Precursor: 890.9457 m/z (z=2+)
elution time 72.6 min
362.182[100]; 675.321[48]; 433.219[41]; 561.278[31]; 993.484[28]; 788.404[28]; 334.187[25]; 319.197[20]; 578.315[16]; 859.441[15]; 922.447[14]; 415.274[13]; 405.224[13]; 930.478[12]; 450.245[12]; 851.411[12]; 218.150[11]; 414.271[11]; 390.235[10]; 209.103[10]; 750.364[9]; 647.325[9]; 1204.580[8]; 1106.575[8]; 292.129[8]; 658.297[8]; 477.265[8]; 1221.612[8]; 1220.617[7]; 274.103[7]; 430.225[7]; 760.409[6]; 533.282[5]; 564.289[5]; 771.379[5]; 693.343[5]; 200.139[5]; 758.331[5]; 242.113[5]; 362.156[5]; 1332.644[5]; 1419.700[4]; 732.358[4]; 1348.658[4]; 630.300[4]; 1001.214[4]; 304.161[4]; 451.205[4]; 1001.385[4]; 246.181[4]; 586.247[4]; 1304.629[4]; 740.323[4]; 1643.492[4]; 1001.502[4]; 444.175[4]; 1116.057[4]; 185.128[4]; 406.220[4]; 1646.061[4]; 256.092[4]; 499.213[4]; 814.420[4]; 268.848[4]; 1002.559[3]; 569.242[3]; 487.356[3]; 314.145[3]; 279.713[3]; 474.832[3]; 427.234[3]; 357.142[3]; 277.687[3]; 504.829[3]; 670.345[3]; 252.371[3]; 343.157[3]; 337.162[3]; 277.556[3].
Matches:
1. (pyro)-QIHAQNIAATGDTSATAK, 99%
Modifications: cyclisation to pyroglutamate on the N-terminus
Formula: C74H121N23O28
Bonds covered: 14 of 17
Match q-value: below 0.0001
Source protein: Phosphomethylpyrimidine synthase (thiC, Q8KCH9)
Organism: Chlorobaculum tepidum
Stretches of unproven order: Q1-H3, A17-K18
Labelled peaks: {"internal IA": 185.128, "y2-18": 200.139, "internal HA": 209.103, "y2": 218.150, "internal TGD-18": 256.092, "internal TGD": 274.103, "internal AQN": 314.145, "y3": 319.197, "a3": 334.187, "internal HAQ": 337.162, "b3": 362.182, "y4": 390.235, "a4": 405.224, "b4": 433.219, "internal IHAQ": 450.245, "internal HAQN": 451.205, "y5": 477.265, "a5": 533.282, "b5": 561.278, "y6": 578.315, "a6": 647.325, "b6-17": 658.297, "b6": 675.321, "y7": 693.343, "y8-18": 732.358, "y8": 750.364, "a7": 760.409, "b7-17": 771.379, "b7": 788.404, "y9": 851.411, "b8": 859.441, "y10": 922.447, "b9": 930.478, "y11": 993.484, "y12": 1106.575, "y13": 1220.617, "y13 iso1": 1221.612, "b13": 1304.629, "y14": 1348.658, "y15": 1419.700}

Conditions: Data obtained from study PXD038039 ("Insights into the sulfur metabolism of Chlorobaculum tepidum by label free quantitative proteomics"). The specimen is from Chlorobaculum tepidum TLS. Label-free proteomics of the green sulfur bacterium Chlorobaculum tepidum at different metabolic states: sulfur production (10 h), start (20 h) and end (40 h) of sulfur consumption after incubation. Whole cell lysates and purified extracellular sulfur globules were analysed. Recorded for this sample: material: whole cell lysate; time: 20 hours post incubation. Protein cleavage by trypsin. The spectra were recorded with HCD fragmentation.